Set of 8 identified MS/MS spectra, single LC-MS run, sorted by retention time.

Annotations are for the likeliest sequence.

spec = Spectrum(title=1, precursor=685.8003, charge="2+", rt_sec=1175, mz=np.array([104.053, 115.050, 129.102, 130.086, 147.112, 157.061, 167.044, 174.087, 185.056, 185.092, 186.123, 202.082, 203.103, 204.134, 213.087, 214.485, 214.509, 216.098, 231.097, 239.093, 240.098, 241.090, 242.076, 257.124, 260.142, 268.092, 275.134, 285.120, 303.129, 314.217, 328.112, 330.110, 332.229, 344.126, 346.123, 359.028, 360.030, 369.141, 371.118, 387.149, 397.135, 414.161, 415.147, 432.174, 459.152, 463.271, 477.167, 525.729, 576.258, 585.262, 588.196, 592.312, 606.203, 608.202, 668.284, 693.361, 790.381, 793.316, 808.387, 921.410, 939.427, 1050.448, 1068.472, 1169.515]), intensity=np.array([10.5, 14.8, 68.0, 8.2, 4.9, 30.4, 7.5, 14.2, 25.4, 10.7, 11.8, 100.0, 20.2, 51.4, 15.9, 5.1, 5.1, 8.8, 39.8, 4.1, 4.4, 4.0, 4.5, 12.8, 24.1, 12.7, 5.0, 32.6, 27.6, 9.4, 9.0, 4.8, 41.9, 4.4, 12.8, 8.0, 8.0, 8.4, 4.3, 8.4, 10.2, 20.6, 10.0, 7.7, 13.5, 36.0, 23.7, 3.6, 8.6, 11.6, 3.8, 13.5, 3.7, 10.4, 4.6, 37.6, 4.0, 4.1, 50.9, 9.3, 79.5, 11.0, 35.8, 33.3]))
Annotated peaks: y1 (147.112), y2 (204.134), y3 (332.229), y4 (463.271), y5 (592.312), y6 (693.361), y7 (808.387), y8 (939.427), y9 (1068.472), y10 (1169.515), y10 2+ (585.262), b2 (202.082), b3 (303.129), b4 (432.174), y1-H2O (129.102), y1-NH3 (130.086), y2-H2O (186.123), y3-H2O (314.217), y7-H2O (790.381), y8-H2O (921.410), y9-H2O (1050.448), y9-H2O 2+ (525.729), y10-H2O 2+ (576.258), b2-NH3 (185.056), b3-H2O (285.120), b4-H2O (414.161), b4-NH3 (415.147), a2 (174.087), a3 (275.134), TE-CO internal (203.103), TE-H2O internal (213.087), NT internal (216.098), TE internal (231.097), MK internal (260.142), DTE-H2O internal (328.112), DTE internal (346.123), TEMD internal (477.167), M immonium (104.053)
First choice: SNTEMDTEMKGK
Confidence in the match: 99%
Modifications: none; Molecular formula: C53H91N15O23S2; Calculated monoisotopic mass: 1369.5854 Da; Precursor error: +0.5 ppm; Order not fixed by the main ion series: S1-N2

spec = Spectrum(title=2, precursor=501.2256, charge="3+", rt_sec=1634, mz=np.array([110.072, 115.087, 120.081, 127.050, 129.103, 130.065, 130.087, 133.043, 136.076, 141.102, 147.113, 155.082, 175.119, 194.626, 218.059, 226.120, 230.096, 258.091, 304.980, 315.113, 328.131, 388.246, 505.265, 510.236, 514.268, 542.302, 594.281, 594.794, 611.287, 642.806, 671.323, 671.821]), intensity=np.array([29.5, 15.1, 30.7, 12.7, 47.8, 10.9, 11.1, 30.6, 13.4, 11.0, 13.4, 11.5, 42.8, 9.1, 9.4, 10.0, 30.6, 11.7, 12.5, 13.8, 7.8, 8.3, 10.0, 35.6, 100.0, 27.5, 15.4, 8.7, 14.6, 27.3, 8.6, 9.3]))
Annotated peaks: y1 (175.119), y3 (388.246), y3 2+ (194.626), y10 2+ (514.268), y11 2+ (594.281), y12 2+ (642.806), y13 2+ (671.323), b2 (218.059), b3 (315.113), y10-H2O 2+ (505.265), a1 (133.043), GP internal (155.082), PAG internal (226.120), PC(+57.02)-CO internal (230.096), PC(+57.02) internal (258.091), y13 2+ 13C (671.821)
First choice: C(+57.02)GPC(+57.02)PAGLEGDGRR
Confidence in the match: 90%
Modifications: carbamidomethylation on C1 and carbamidomethylation on C4; Molecular formula: C58H96N22O21S2; Calculated monoisotopic mass: 1500.6562 Da; Precursor error: -0.8 ppm; Protein match: Thrombospondin (DPMN_108994, A0A9D4QLI8); Location: 321-334; Order not fixed by the main ion series: P5-D11, G12-R13

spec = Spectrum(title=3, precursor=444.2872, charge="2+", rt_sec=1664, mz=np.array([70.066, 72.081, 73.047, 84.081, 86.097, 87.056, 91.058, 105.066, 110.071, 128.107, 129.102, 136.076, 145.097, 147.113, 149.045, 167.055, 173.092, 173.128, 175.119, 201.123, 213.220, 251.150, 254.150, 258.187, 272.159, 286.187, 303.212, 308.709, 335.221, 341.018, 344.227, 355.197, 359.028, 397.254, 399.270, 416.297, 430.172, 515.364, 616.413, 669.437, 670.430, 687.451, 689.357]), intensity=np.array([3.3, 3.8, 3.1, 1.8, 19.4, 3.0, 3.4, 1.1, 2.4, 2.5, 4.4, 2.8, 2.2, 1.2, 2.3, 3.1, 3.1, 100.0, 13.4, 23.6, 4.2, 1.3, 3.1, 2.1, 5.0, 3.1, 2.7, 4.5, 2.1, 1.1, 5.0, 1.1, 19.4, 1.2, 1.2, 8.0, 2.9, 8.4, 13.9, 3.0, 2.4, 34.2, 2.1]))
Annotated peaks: y1 (175.119), y2 (303.212), y3 (416.297), y4 (515.364), y4 2+ (258.187), y5 (616.413), y5 2+ (308.709), y6 (687.451), y6 2+ (344.227), b2 (201.123), b3 (272.159), y2-NH3 (286.187), y3-NH3 (399.270), y6-H2O (669.437), y6-NH3 (670.430), y6-H2O 2+ (335.221), b3-H2O (254.150), b4-H2O (355.197), a2 (173.128), AT-CO internal (145.097), AT internal (173.092), V immonium (72.081), K-NH3 immonium (84.081), L/I immonium (86.097)
First choice: SIATVIKR
Confidence in the match: 99%
Modifications: none; Molecular formula: C39H74N12O11; Calculated monoisotopic mass: 886.5600 Da; Precursor error: -0.2 ppm; Protein match: Uncharacterized protein (DPMN_154730, A0A9D4FLN7); Location: 421-428; Order not fixed by the main ion series: S1-I2

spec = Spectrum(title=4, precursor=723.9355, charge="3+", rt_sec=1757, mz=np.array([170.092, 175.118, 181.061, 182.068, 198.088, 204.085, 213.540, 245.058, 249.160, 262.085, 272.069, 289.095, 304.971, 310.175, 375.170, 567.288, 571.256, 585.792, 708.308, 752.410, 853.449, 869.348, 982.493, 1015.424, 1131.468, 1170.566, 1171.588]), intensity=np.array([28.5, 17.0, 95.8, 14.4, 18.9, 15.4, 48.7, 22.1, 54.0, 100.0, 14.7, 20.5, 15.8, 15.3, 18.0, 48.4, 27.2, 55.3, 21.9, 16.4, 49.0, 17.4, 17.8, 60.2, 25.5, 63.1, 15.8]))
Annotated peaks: y2 (310.175), y4 (571.256), y5 (708.308), y8 (1015.424), b2 (262.085), b3 (375.170), b2-CH4SO (198.088), b2-NH3 (245.058)
First choice: NM(+15.99)LC(+57.02)QC(+57.02)GC(+57.02)DGSYHC(+57.02)TYK
Confidence in the match: 90%
Modifications: oxidation on M2, carbamidomethylation on C4, carbamidomethylation on C6, carbamidomethylation on C8 and carbamidomethylation on C14; Molecular formula: C85H128N26O31S5; Calculated monoisotopic mass: 2168.7842 Da; Precursor error: +0.2 ppm; Protein match: Uncharacterized protein (DPMN_031324, A0A9D4RH80); Location: 1118-1134; Order not fixed by the main ion series: N1-M2, C4-D9, G10-Y12, C14-T15, Y16-K17

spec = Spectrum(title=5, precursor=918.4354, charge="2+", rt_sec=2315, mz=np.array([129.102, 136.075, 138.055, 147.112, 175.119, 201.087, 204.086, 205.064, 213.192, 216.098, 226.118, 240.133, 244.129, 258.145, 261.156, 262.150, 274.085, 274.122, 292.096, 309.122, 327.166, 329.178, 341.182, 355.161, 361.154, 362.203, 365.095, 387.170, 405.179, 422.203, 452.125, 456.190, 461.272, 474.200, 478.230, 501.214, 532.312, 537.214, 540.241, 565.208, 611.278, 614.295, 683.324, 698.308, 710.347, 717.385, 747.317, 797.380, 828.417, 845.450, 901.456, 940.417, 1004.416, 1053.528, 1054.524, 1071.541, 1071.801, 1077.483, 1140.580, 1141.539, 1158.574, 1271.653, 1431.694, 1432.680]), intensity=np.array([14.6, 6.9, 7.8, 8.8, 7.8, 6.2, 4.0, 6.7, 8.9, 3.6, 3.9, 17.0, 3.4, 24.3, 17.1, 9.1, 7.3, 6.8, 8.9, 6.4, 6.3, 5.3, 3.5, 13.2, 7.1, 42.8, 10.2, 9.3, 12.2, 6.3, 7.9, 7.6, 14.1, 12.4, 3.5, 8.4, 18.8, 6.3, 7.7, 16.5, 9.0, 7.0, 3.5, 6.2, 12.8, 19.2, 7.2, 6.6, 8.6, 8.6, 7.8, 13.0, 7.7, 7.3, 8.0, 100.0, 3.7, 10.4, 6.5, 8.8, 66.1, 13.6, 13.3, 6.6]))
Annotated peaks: y1 (147.112), y2 (261.156), y3 (362.203), y4 (461.272), y5 (532.312), y7 (717.385), y8 (845.450), y10 (1071.541), y11 (1158.574), y12 (1271.653), y13 (1431.694), b3 (258.145), b4 (405.179), b5 (565.208), y1-H2O (129.102), y2-NH3 (244.129), y8-NH3 (828.417), y10-H2O (1053.528), y10-NH3 (1054.524), y11-NH3 (1141.539), b3-H2O (240.133), b4-CH4SO (341.182), b4-H2O (387.170), b5-CH4SO (501.214), b6-CH4SO (614.295), b7-H2O (747.317), a5 (537.214), GM(+15.99) internal (205.064), TN internal (216.098), SGM(+15.99)-H2O internal (274.085), C(+57.02)L internal (274.122), SGM(+15.99) internal (292.096), PEQ internal (355.161), C(+57.02)LS internal (361.154), GM(+15.99)C(+57.02) internal (365.095), SGM(+15.99)C(+57.02) internal (452.125), PEQGQ internal (540.241), PEQGQA internal (611.278)
First choice: LSGM(+15.99)C(+57.02)LSPEQGQAVTNK
Confidence in the match: 99%
Modifications: oxidation on M4 and carbamidomethylation on C5; Molecular formula: C74H126N22O28S2; Calculated monoisotopic mass: 1834.8553 Da; Precursor error: +0.5 ppm; Protein match: Uncharacterized protein (DPMN_026950, A0A9D4RET4); Location: 87-103; Order not fixed by the main ion series: L1-G3, P8-E9, G11-Q12

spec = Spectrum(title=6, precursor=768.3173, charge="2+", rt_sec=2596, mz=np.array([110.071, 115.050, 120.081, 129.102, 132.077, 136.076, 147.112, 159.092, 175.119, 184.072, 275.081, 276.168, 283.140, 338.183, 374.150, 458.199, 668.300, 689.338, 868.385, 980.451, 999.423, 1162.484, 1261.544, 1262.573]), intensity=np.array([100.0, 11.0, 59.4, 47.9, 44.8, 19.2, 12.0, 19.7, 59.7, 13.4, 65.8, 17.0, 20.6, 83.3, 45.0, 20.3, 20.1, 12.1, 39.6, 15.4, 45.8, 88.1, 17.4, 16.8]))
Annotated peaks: y1 (175.119), y2 (338.183), y5 (668.300), y7 (868.385), y8 (999.423), y9 (1162.484), y10 (1261.544), b2 (275.081), b3 (374.150), Y immonium (136.076)
First choice: NC(+57.02)VYMAESQDYR
Confidence in the match: 99%
Modifications: carbamidomethylation on C2; Molecular formula: C63H94N18O23S2; Calculated monoisotopic mass: 1534.6181 Da; Precursor error: +1.3 ppm; Protein match: C-type lectin domain-containing protein (DPMN_099167, A0A9D4R663); Location: 129-140; Order not fixed by the main ion series: N1-C2, A6-E7, S8-D10

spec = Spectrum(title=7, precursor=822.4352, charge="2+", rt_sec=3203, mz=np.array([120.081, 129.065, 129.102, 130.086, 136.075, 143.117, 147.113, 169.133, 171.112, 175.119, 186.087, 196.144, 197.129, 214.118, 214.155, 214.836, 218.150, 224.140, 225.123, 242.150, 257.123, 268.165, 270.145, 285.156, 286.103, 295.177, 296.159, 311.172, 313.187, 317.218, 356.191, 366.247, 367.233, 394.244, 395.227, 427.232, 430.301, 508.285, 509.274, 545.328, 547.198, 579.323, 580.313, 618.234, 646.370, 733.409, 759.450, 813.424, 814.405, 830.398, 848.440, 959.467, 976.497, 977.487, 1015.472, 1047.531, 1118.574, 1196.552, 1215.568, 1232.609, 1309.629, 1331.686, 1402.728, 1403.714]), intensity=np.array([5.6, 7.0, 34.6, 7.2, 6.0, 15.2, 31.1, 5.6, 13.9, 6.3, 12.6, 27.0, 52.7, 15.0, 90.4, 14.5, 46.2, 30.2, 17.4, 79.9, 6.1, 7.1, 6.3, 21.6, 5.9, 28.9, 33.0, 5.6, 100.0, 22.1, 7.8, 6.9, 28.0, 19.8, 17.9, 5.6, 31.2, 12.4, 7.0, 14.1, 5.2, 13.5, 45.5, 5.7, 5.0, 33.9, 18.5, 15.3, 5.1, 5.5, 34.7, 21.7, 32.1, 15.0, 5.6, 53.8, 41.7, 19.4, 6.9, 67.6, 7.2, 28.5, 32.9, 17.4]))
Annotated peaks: y1 (147.113), y2 (218.150), y3 (317.218), y4 (430.301), y5 (545.328), y6 (646.370), y7 (733.409), y8 (848.440), y9 (976.497), y10 (1047.531), y11 (1118.574), y12 (1232.609), y13 (1331.686), y14 (1402.728), b2 (242.150), b3 (313.187), y1-H2O (129.102), y1-NH3 (130.086), y9-NH3 (959.467), b2-H2O (224.140), b2-NH3 (225.123), b3-H2O (295.177), b3-NH3 (296.159), b4-H2O (394.244), b4-NH3 (395.227), b5-H2O (508.285), b5-NH3 (509.274), b6-H2O (579.323), b6-NH3 (580.313), b12-H2O (1196.552), b13-H2O (1309.629), a2 (214.155), p-H2O 2+ (813.424), AV-CO internal (143.117), AV internal (171.112), NA internal (186.087), VN internal (214.118), NAA internal (257.123), AVN internal (285.156), AVNA internal (356.191)
First choice: QLAVNAAQDSTDLVAK
Confidence in the match: 99%
Modifications: none; Molecular formula: C69H118N20O26; Calculated monoisotopic mass: 1642.8526 Da; Precursor error: +2.0 ppm; Protein match: T-complex protein 1 subunit alpha (DPMN_102628, A0A9D4LJC9); Location: 454-469; Order not fixed by the main ion series: Q1-L2

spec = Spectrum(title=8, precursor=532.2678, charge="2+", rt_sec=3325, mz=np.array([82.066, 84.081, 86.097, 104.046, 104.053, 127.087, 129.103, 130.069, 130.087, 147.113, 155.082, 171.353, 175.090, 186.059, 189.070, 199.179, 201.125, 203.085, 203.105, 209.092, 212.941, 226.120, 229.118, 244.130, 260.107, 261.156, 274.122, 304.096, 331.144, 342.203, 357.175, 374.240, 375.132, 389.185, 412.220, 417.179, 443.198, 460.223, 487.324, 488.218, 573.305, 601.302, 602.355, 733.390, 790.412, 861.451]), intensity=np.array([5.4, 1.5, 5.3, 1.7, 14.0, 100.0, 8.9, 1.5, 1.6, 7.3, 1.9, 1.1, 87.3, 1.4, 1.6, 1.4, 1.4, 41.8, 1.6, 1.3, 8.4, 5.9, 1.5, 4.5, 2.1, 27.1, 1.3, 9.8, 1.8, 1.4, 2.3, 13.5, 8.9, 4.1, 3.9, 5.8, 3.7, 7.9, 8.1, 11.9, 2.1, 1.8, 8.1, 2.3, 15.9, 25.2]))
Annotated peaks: y1 (147.113), y2 (261.156), y3 (374.240), y4 (487.324), y5 (602.355), y6 (733.390), y7 (790.412), y8 (861.451), b2 (203.085), b3 (274.122), b4 (331.144), y1-H2O (129.103), y1-NH3 (130.087), y2-NH3 (244.130), a2 (175.090), GM internal (189.070), DL-CO internal (201.125), DL internal (229.118), MAG internal (260.107), GMD internal (304.096), DLI internal (342.203), AGMD internal (375.132), GMDL internal (417.179), K-NH3 immonium (84.081), L/I immonium (86.097), M immonium (104.053)
First choice: AMAGMDLINK
Confidence in the match: 99%
Modifications: none; Molecular formula: C44H78N12O14S2; Calculated monoisotopic mass: 1062.5202 Da; Precursor error: +0.8 ppm; Protein match: Vitellogenin domain-containing protein (DPMN_192633, A0A9D4BFA6); Location: 853-862; Order not fixed by the main ion series: A1-M2

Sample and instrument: Source species: Dreissena polymorpha. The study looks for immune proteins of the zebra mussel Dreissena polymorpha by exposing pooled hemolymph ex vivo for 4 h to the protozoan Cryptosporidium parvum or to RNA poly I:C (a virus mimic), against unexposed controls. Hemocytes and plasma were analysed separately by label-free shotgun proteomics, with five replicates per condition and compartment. Digestion protease: trypsin. MS/MS acquired on Q Exactive HF.